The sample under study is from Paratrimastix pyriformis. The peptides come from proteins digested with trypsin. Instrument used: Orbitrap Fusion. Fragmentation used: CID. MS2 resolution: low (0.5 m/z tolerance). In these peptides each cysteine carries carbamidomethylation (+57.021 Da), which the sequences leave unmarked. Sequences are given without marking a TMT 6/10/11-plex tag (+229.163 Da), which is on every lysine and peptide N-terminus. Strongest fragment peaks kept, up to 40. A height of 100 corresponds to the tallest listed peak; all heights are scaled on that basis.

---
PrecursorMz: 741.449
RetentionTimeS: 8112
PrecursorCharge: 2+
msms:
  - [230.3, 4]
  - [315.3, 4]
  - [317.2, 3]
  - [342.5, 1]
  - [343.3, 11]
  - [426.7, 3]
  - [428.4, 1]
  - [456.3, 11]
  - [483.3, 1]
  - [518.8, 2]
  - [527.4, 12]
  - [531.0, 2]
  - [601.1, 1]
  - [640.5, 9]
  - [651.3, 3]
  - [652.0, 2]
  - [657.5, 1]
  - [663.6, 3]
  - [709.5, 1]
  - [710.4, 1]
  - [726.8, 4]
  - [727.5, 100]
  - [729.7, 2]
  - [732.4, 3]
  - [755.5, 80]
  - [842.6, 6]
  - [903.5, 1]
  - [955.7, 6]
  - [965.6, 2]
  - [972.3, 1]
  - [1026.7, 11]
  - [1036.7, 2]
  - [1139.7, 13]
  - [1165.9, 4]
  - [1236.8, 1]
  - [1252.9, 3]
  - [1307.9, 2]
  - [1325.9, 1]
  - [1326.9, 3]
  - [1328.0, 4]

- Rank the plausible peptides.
  LLALDPLAEAAR, 99%

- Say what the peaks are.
  315.3: a1
317.2: y3
343.3: b1
456.3: b2
527.4: b3
640.5: b4
709.5: y7-18
727.5: y7
732.4: prec-18^2
755.5: b5
842.6: y8
955.7: y9
965.6: b7
1026.7: y10
1036.7: b8
1139.7: y11
1165.9: b9
1236.8: b10
1307.9: b11